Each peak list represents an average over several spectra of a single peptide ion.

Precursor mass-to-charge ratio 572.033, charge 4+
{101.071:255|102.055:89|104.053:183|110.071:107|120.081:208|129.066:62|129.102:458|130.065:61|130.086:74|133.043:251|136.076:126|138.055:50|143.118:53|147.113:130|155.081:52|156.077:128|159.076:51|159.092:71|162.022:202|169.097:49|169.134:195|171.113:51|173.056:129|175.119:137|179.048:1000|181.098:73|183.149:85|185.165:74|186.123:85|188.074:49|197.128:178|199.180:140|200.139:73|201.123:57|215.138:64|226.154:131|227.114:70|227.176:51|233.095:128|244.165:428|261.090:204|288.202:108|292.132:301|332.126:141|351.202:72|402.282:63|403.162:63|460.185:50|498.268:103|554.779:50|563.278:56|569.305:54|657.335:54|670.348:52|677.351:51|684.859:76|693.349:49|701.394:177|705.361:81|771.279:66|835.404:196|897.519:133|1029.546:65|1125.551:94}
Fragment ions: 179.048 is y1 +C(+57.02) | 292.132 is y2 +I | 261.090 is b2 +ME | 332.126 is b3 +A | 403.162 is b4 +A | 460.185 is b5 +G | 677.351 is b13++ | 835.404 is b16++ +VC(+57.02)G | 554.779 is b11-H2O++ | 233.095 is a2 | 101.071 is immonium Q | 102.055 is immonium E | 104.053 is immonium M | 133.043 is immonium C(cam)
Leading candidate: MEAAGKPTDKPNLVC(+57.02)GPVQIC(+57.02) (0.90)
Mods: carbamidomethylation on C15 and carbamidomethylation on C21
Monoisotopic mass: 2284.1014 Da
Bonds covered: 8 of 20
Residues whose order the peaks leave open: M1-E2, K6-L13, V14-G16, P17-Q19

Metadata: organism=Escherichia coli. Tandem mass spectra were obtained by HCD.